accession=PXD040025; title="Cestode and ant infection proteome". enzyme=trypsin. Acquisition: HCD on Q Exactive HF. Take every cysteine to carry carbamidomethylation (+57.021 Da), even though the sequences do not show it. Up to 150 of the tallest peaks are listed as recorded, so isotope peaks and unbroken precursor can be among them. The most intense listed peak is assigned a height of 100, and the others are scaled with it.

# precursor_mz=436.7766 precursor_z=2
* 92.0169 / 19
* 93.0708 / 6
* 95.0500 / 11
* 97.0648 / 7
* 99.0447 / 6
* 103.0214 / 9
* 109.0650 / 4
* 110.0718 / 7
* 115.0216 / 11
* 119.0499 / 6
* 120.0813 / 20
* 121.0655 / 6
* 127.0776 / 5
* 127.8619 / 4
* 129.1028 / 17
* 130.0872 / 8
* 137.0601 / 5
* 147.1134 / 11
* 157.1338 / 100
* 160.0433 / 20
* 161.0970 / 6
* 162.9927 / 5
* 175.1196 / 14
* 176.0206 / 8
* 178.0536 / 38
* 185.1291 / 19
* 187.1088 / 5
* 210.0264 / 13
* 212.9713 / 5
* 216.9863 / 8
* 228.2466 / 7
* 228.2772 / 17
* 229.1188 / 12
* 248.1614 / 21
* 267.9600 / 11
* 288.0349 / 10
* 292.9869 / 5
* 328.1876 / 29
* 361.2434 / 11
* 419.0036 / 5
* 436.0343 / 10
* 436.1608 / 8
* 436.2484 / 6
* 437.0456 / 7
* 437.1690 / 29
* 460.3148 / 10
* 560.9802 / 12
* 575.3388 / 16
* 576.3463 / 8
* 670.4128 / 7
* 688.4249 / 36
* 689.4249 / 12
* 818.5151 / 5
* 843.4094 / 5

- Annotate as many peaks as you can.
  y1-18: 129.1028
y1-17: 130.0872
y1: 147.1134
a2: 157.1338
b2: 185.1291
y2: 248.1614
int IDV: 328.1876
y3: 361.2434
y4: 460.3148
y5: 575.3388
y5+i: 576.3463
y6-18: 670.4128
y6: 688.4249
y6+i: 689.4249

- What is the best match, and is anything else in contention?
  * AIIDVLTK [0.99]

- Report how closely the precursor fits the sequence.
  By calculation the m/z is 436.7762, which means an error of +0.9 ppm.